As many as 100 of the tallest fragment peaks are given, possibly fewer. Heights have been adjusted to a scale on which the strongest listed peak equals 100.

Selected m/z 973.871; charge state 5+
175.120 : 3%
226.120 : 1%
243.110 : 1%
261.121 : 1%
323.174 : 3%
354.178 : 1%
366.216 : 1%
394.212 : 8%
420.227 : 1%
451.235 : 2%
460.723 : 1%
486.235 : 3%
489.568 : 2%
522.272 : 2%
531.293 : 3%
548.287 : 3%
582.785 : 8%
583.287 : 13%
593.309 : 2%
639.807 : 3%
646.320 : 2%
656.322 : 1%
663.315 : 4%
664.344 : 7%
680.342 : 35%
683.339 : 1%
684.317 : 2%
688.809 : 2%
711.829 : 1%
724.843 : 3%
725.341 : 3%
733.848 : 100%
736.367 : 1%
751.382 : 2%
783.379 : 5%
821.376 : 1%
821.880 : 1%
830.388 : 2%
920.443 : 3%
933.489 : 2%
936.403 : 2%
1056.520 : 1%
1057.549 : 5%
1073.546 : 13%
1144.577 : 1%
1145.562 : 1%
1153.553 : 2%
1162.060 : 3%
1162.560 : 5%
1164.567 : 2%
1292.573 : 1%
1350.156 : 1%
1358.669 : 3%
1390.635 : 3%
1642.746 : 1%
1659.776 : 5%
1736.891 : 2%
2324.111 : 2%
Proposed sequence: [Carbamyl]-IDIWAIGC[Carbamidomethyl]IFAELLTSEPIFHC[Carbamidomethyl]RQEDIKTSNPFHHDQLDR
Confidence in the match: 60%
Observed mass: 4864.319 Da
Peak assignments: 733.85 y12++; 582.79 y9++; 783.38 y6; 920.44 y7; 725.34 y12-NH3++; 486.24 internal DIWA; 175.12 y1; 724.84 y12-H2O++; 639.81 y10++; 531.29 y4; 1164.57 y9; 646.32 y5; 489.57 y12+++; 460.72 y7++

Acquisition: The sample under study is from Homo sapiens. Ion dissociation was performed by HCD.